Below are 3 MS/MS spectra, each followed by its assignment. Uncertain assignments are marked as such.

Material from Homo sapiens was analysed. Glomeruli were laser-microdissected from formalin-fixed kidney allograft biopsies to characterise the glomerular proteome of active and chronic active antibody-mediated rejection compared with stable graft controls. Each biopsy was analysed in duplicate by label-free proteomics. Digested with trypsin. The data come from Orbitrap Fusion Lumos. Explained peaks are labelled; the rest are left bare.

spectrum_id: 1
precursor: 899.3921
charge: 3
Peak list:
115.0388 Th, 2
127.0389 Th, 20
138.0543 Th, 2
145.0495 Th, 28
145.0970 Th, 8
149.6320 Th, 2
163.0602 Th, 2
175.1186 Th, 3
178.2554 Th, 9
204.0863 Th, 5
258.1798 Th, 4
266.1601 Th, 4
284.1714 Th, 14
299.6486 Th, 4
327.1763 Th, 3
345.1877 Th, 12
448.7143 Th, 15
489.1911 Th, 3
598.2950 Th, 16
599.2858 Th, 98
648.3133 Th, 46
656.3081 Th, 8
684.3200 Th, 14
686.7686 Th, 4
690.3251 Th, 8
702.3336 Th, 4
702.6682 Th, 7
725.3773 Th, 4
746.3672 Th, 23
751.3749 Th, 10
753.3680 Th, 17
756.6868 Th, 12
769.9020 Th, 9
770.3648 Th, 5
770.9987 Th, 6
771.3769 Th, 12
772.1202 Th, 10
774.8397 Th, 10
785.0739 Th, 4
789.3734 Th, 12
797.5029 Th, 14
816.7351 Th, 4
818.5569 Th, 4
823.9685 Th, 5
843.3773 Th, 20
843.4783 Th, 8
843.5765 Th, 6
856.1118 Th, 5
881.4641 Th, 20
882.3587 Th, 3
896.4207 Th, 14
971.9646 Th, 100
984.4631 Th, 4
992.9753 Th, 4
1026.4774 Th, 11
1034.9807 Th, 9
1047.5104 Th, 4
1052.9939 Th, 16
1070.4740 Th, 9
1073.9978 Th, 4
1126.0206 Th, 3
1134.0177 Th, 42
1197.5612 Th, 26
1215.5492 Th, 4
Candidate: no confident match

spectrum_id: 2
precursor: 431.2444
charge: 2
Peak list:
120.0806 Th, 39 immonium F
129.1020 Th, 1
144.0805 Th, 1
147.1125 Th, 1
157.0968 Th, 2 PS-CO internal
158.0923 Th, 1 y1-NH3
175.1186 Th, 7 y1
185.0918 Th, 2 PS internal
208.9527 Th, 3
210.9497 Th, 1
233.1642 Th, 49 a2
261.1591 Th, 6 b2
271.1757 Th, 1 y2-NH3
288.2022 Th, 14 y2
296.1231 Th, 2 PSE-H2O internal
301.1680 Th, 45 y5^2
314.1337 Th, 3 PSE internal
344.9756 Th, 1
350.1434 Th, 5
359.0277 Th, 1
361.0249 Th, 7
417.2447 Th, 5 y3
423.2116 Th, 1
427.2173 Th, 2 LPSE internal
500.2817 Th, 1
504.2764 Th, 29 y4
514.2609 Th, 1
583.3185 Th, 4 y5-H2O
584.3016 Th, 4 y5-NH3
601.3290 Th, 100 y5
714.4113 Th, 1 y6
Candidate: FLPSELR
Est. probability: 0.98

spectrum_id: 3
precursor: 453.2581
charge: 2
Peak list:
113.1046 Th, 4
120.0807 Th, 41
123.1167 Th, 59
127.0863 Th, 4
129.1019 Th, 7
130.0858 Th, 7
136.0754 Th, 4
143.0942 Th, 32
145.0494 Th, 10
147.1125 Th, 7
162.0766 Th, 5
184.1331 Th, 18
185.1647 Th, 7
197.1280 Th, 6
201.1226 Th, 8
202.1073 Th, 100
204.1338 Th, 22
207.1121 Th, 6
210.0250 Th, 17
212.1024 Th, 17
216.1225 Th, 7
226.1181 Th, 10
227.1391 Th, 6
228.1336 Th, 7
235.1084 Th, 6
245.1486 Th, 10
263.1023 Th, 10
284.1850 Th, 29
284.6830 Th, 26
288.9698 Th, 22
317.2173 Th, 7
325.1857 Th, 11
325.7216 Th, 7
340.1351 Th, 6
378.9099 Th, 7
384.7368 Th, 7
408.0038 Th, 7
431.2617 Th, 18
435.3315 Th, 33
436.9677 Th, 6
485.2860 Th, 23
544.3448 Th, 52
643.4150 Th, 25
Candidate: unidentified